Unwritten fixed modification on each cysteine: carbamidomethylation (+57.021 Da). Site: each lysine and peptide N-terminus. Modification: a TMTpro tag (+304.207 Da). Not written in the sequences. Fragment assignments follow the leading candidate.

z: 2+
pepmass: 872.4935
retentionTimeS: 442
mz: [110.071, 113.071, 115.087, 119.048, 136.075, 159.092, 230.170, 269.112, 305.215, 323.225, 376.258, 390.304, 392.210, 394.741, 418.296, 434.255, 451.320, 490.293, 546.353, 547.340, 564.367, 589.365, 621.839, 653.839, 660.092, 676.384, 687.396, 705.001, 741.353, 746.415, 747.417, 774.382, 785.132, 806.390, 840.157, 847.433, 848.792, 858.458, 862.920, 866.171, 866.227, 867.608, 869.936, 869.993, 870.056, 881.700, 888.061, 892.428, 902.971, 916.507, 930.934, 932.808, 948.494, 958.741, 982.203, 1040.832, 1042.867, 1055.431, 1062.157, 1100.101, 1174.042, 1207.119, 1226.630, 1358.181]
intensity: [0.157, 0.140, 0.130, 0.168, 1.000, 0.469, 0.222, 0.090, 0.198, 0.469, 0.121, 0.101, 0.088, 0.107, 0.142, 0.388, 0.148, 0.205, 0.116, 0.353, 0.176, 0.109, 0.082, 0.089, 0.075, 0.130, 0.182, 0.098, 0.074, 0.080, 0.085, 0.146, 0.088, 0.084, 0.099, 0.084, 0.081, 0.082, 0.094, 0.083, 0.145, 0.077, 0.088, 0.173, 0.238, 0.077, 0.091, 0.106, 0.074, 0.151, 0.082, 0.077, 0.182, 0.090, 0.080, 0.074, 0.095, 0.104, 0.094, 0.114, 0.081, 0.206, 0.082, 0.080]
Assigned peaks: 547.340 -> b2, 305.215 -> whole tag, 948.494 -> b6, 451.320 -> y1, 418.296 -> b1, 676.384 -> b3, 390.304 -> a1, 747.417 -> b4
First choice: LEEANSMLTK 90%
Modified residues: only the fixed ones; Chemical formula: C63[13C]14H132N14[15N]4O24S; Calculated mass: 1742.9734 Da; Cleavages seen: 6 of 9; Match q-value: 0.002; Source protein: Rho-associated protein kinase 1 (ROCK1, Q13464); Residues: 941-950; Organism: Homo sapiens; Precursor neutral mass: 1742.972 Da

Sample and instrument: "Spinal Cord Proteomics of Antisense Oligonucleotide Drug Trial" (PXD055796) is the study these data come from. This one is from Homo sapiens. Experimental condition: run type: fraction series; material: spinal cord tissue; extract: high-pH reversed-phase peptide fraction; fraction: 86. Peptides were generated by digestion with trypsin. The measurements used Orbitrap Astral as the mass spectrometer and HCD for fragmentation.